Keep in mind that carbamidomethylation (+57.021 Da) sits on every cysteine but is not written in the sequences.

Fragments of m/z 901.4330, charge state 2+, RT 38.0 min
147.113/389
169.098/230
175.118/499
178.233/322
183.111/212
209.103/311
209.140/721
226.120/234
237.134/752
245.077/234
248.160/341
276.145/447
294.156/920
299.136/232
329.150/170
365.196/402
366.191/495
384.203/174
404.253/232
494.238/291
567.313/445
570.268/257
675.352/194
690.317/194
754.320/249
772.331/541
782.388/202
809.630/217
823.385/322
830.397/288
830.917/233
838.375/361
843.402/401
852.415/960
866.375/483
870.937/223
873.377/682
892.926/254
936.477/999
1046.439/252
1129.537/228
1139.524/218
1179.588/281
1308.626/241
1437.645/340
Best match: GVHAEEGWPNSAYGVTK, 99%
Intensity explained: 40% | Bonds covered: 10 of 16 | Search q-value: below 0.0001 | Species: Mus musculus | Measured neutral mass: 1800.851 Da
Peak annotations: 936.48 is y9, 294.16 is b3, 866.38 is b8, 276.15 is b3-H2O, 567.31 is y5, 365.20 is b4, 147.11 is y1, 248.16 is y2, 1437.65 is y13, 823.39 is y15++, 494.24 is b5, 1179.59 is y11, 892.93 is parent-NH3++, 1308.63 is y12, 404.25 is y4, 299.14 is int PNS

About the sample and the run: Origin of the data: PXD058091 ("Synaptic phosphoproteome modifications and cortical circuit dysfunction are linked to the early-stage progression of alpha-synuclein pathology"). The sample under study is from Mus musculus. Sample conditions: strain: C57; material: sensorimotor cortex homogenate; treatment: alpha-synuclein preformed fibrils; time: 3 months post-injection; extract: phosphopeptide enrichment (PolyMAC). Digestion of the proteins employed trypsin. Setup: Orbitrap Fusion Lumos, HCD.